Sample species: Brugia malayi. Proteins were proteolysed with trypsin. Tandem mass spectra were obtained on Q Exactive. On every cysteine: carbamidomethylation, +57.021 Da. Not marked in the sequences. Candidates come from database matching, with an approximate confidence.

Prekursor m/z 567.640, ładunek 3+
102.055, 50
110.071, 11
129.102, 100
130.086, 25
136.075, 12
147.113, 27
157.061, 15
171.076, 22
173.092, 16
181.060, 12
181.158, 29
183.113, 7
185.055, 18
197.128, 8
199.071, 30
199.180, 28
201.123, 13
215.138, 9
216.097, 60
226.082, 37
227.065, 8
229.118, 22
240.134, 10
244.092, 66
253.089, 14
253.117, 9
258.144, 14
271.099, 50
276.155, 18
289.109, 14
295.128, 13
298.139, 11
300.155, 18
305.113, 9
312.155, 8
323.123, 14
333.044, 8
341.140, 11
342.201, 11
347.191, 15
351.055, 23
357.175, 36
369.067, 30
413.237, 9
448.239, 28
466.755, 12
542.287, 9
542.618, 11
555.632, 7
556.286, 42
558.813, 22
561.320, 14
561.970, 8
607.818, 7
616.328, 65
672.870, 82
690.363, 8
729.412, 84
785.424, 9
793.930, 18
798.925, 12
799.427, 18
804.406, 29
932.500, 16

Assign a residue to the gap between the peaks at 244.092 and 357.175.
Taking the difference yields 113.083, in agreement with leucine or isoleucine (L/I), residue mass 113.084.

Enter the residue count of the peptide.
A total of 15 residues.

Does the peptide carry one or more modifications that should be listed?
None.

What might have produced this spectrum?
NELIDALKNEITAEK [0.99]

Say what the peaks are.
102.06 (E immonium), 129.10 (y1-H2O), 130.09 (y1-NH3), 147.11 (y1), 173.09 (internal TA), 197.13 (internal IT-H2O), 201.12 (internal ID-CO), 215.14 (internal IT), 216.10 (a2), 226.08 (b2-H2O), 227.07 (b2-NH3), 229.12 (internal ID), 244.09 (b2), 258.14 (y2-H2O), 276.16 (y2), 300.16 (internal IDA), 342.20 (internal LID), 347.19 (y3), 357.18 (b3), 413.24 (internal LIDA), 448.24 (y4), 466.76 (y8(2+)), 558.81 (y10(2+)), 561.32 (y5), 607.82 (y11-NH3(2+)), 616.33 (y11(2+)), 672.87 (y12(2+)), 690.36 (y6), 729.41 (y13(2+)), 785.42 (y14-NH3(2+)), 793.93 (y14(2+)), 804.41 (y7), 932.50 (y8)

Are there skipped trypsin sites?
The chain stayed uncut after K8, which makes 1.

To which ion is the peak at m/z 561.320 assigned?
You are looking at y5 at m/z 561.320, which corresponds to the last 5 residues (ITAEK), charge 1+.

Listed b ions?
b2 and b3.

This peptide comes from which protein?
Mitochondrial glycoprotein (Bma-cri-3, A0A4E9F3S9), residues 47 to 61.